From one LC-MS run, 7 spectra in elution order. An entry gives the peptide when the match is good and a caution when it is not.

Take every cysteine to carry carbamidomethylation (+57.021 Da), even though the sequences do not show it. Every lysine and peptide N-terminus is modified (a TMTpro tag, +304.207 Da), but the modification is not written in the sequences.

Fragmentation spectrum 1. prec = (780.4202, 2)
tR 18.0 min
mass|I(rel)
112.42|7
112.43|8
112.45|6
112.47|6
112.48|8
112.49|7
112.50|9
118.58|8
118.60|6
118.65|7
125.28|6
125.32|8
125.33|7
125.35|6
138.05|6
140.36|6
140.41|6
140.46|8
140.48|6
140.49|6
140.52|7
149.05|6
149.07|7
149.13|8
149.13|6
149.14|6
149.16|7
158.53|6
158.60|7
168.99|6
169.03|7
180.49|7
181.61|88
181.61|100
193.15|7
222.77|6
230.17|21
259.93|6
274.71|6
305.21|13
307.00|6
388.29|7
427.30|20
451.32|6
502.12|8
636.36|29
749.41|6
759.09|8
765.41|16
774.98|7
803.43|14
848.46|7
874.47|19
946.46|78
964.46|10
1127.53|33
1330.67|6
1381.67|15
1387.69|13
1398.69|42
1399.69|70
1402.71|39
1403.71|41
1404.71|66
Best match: unidentified

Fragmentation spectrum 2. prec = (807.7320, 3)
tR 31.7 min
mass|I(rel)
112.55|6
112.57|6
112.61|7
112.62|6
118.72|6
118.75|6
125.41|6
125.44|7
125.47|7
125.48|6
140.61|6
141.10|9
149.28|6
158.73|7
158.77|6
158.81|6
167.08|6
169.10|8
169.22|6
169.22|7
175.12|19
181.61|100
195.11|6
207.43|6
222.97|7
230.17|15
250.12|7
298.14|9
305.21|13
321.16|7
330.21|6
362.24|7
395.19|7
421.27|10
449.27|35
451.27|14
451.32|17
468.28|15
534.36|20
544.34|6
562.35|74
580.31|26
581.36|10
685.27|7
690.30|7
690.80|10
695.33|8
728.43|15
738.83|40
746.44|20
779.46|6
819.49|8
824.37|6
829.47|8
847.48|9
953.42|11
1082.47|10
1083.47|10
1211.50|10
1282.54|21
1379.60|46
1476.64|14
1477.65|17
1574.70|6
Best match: unidentified

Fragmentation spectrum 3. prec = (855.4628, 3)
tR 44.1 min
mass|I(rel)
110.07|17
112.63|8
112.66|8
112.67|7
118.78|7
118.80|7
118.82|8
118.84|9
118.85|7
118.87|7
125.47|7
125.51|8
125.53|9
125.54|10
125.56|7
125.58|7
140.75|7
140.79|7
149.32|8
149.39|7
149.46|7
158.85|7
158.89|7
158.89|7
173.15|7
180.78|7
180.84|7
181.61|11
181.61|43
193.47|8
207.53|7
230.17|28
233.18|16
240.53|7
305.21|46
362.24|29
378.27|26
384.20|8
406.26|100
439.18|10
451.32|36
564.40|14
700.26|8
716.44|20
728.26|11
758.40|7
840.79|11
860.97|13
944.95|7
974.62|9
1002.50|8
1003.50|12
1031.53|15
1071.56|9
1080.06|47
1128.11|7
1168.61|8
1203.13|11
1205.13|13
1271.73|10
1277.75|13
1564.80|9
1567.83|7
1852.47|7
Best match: TPPEDCEGPFRPAEILK (strong, 85%); alternatively another sequence or form (very weak, 15%)
Theoretical neutral mass: 2563.3602 Da
Precursor mass error: +2.5 ppm
Intensity explained: 41%
Assigned peaks: y1 451.32, y2 564.40, y6 974.62, y10 2+ 716.44, y12 2+ 860.97, y15 2+ 1031.53, y16 2+ 1080.06, b1 406.26, y16-NH3 2+ 1071.56, a1 378.27, internal PPED 439.18, internal PPEDCE 728.26, cleaved tag 305.21

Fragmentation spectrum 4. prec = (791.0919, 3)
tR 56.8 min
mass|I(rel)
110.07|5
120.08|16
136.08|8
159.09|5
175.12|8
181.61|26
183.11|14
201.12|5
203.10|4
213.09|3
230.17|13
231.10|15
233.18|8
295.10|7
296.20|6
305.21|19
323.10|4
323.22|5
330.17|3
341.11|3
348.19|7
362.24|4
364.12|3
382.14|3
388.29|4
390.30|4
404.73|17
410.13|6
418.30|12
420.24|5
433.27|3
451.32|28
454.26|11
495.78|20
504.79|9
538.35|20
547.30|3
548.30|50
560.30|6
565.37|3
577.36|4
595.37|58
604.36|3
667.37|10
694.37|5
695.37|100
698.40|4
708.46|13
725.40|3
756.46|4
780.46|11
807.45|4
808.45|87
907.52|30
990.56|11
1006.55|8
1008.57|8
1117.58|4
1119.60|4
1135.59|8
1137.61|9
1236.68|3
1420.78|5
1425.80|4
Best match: none found

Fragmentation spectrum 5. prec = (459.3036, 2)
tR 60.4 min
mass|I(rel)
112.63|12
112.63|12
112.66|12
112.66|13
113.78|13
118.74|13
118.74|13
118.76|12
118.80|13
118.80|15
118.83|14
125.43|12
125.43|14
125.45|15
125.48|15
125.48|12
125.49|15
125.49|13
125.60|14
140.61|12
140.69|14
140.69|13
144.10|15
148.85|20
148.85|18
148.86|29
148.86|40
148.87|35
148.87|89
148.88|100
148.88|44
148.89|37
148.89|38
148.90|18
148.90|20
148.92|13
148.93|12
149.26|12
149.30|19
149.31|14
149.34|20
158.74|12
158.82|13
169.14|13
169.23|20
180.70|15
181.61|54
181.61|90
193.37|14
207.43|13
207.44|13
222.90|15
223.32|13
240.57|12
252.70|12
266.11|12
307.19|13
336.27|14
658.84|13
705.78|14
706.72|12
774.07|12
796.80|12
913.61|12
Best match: no confident match

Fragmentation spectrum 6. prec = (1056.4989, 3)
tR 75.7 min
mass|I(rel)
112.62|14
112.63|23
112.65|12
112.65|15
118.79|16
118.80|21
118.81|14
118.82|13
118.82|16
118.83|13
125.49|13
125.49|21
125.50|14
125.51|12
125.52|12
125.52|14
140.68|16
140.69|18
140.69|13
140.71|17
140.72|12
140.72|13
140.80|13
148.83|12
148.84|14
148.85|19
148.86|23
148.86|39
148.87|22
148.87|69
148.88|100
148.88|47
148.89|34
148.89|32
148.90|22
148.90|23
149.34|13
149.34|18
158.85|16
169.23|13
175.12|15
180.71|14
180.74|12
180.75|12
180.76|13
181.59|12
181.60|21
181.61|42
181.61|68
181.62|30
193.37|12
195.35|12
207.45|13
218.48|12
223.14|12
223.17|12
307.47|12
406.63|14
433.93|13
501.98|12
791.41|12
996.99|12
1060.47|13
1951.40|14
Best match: unassigned

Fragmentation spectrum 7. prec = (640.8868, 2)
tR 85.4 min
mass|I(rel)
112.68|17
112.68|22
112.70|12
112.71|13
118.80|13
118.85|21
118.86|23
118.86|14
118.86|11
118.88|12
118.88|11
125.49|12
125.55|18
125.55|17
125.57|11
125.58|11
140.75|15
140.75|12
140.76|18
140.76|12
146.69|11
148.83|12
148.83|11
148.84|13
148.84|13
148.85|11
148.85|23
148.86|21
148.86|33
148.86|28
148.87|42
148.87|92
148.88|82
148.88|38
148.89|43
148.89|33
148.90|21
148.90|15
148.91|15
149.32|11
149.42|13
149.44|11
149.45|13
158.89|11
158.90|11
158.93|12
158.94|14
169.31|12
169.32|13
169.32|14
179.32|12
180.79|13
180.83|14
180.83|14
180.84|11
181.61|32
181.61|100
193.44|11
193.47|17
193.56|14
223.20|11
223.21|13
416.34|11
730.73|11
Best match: no reliable match

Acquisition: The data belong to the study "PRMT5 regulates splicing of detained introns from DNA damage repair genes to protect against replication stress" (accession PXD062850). Taxonomy: Homo sapiens. Experimental condition: material: Merkel cell carcinoma cells. The digestion used trypsin. The spectra come from Orbitrap Eclipse, and fragmentation was by HCD.